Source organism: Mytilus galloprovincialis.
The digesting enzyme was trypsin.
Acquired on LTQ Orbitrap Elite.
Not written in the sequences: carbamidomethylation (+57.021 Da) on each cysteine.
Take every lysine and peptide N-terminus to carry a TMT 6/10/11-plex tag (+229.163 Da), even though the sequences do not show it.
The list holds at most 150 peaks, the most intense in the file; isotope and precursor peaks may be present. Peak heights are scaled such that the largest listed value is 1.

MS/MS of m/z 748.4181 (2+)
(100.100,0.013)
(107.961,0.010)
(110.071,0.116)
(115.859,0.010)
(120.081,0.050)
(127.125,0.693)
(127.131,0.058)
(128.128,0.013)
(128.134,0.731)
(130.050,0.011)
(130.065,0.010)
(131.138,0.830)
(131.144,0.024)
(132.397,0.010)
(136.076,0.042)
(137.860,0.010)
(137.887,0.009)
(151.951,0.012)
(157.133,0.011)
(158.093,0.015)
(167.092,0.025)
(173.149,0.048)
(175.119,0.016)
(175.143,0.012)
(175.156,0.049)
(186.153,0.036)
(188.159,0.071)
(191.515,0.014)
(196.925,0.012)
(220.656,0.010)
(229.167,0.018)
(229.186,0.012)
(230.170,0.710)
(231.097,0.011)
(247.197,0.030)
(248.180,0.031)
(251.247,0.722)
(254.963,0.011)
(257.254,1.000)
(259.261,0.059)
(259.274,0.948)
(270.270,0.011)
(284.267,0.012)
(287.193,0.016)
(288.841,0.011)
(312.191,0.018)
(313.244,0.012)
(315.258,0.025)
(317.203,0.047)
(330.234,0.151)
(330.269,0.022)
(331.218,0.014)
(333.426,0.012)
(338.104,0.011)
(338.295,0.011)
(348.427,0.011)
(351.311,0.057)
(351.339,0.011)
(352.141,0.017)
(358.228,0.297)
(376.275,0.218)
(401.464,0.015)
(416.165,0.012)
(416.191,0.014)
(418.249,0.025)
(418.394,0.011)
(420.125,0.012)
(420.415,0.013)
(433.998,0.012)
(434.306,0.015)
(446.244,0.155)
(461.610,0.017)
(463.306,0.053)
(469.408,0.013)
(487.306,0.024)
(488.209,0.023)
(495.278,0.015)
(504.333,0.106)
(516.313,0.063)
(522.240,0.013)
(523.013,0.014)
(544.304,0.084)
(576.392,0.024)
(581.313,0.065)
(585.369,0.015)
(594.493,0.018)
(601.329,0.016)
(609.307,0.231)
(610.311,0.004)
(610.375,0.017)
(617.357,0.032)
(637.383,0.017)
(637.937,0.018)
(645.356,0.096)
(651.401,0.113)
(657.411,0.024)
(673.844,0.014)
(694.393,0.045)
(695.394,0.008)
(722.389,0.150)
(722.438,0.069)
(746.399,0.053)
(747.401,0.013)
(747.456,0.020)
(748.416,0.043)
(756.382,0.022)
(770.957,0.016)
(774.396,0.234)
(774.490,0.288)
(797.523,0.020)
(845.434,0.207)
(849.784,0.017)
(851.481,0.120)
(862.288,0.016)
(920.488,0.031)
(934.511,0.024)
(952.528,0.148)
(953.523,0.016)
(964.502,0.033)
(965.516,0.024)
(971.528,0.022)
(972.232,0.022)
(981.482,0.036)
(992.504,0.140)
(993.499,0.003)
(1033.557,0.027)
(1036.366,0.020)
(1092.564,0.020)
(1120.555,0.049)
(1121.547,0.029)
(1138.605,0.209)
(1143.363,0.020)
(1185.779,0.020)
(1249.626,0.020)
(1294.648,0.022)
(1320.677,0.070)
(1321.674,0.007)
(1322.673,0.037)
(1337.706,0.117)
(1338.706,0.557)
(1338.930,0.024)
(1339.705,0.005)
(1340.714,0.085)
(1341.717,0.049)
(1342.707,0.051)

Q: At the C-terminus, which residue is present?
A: Residue: lysine (K).

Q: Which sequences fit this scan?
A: QWTEAFQK (secure, 99%)

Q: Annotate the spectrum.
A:
- reporter, 131.138
- reporter, 128.134
- cleaved tag, 230.170
- reporter, 127.125
- b1, 358.228
- b4, 774.396
- y1, 376.275
- y7, 1138.605
- b5, 845.434
- a1, 330.234
- y6, 952.528
- b6, 992.504
- y5, 851.481
- y3, 651.401
- y2, 504.333
- b3, 645.356
- b2, 544.304
- y4, 722.438
- a2, 516.313
- reporter, 127.131
- a4, 746.399
- immonium F, 120.081
- b7, 1120.555
- parent^2, 748.416
- a6, 964.502
- a3, 617.357
- reporter, 131.144
- y2-NH3, 487.306
- y6-H2O, 934.511
- b4-H2O, 756.382
- a7, 1092.564
- y6 13C, 953.523
- a4 13C, 747.401
- reporter, 128.128
- b6 13C, 993.499

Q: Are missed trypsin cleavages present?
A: No missed cleavages.

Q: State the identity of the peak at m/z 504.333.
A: The peak at m/z 504.333 comes from y2, that is, the last 2 residues (QK), charge 1+.

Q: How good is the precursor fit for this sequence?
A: Referenced to the computed m/z of 748.4191, the error is -1.3 ppm.

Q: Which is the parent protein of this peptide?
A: Receptor-interacting serine/threonine-protein kinase 1 (MGAL_10B040088, A0A8B6D6Q9), residues 467 to 474.